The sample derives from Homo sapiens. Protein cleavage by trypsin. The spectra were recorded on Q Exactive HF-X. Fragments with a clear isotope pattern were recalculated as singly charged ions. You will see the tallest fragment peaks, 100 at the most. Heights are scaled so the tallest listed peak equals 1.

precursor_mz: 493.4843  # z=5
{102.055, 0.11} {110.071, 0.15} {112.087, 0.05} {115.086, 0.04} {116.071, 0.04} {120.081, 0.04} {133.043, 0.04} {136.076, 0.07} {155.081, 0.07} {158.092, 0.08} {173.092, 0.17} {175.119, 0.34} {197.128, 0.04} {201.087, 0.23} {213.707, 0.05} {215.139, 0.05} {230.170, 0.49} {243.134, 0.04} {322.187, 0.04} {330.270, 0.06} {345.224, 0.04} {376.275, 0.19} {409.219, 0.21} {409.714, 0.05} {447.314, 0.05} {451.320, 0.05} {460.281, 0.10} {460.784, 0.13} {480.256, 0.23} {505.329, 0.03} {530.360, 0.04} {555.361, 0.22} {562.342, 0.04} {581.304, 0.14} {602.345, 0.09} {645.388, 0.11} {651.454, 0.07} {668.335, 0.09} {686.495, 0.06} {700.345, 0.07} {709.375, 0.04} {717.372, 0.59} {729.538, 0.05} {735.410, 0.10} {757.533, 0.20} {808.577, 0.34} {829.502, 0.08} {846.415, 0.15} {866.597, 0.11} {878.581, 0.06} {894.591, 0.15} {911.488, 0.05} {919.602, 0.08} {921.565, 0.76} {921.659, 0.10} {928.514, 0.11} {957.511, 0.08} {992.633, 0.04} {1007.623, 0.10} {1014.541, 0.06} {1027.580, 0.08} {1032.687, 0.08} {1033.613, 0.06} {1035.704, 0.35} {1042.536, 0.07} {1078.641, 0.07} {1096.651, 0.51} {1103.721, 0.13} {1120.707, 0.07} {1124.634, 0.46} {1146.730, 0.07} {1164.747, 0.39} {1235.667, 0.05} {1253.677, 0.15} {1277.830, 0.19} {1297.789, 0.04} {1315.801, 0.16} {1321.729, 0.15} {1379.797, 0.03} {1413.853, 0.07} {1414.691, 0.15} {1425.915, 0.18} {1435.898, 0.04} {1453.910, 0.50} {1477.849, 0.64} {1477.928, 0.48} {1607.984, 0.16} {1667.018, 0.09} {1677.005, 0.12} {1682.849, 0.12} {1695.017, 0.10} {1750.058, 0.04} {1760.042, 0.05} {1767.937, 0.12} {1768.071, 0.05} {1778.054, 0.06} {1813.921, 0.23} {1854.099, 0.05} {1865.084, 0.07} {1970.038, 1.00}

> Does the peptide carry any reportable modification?
The answer is yes: a TMT 6/10/11-plex tag on the N-terminus, a TMT 6/10/11-plex tag on K1 and a TMT 6/10/11-plex tag on K7.

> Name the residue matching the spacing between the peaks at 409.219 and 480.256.
Spacing 71.037 -> alanine (A), residue mass 71.037.

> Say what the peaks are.
- immonium H, 110.071
- immonium R-NH3, 112.087
- immonium F, 120.081
- y1-NH3, 158.092
- y1, 175.119
- tag ion, 230.170
- y2, 322.187
- y3, 409.219
- y4, 480.256
- y5, 581.304
- y6, 668.335
- b2, 686.495
- a3, 729.538
- b3, 757.533
- a4, 866.597
- b4, 894.591
- b6-H2O, 1078.641
- b6, 1096.651
- a7, 1425.915
- b7-H2O, 1435.898
- b7, 1453.910
- b9, 1607.984
- a10, 1667.018
- b10-H2O, 1677.005
- b10, 1695.017
- b11-H2O, 1778.054
- b12-H2O, 1865.084

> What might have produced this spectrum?
[TMT6plex]-K[TMT6plex]VAHSDK[TMT6plex]PGSTSTASFR (very high)

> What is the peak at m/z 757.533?
The identity of the m/z 757.533 peak is b3: the first 3 residues (KVA), charge 1+.

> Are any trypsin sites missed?
1, located after K1.